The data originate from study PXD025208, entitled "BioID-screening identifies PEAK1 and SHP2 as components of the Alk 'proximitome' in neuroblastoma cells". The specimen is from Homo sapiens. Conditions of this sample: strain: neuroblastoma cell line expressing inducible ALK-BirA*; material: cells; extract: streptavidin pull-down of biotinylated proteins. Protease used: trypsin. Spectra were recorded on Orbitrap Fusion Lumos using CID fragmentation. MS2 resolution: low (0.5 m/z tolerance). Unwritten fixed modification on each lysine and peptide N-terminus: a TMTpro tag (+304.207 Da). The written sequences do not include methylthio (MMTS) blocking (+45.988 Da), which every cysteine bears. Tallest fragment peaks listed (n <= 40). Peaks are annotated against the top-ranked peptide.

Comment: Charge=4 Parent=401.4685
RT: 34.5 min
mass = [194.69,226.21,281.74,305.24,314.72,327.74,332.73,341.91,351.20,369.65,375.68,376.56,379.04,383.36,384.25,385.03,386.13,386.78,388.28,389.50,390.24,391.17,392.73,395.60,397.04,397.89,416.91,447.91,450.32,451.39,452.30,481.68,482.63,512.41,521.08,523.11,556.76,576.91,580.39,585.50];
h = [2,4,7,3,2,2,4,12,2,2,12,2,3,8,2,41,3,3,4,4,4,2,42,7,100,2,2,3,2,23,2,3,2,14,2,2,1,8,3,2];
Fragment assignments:
451.39	y1
580.39	y2
383.36	b3 2+
447.91	b4 2+
512.41	b5 2+
341.91	b5 3+
576.91	b6 2+
385.03	b6 3+
397.04	parent-H2O 4+
452.30	y1 iso1
Peptide: WHHEEEK (0.99)
Modifications: only the fixed ones
Theoretical neutral mass: 1601.8447 Da
Error: +0.1 ppm
Intensity explained: 62%
Bonds covered: 4 of 6
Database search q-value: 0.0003
From protein: G patch domain-containing protein 4 (GPATCH4, Q5T3I0)
Protein's organism: Homo sapiens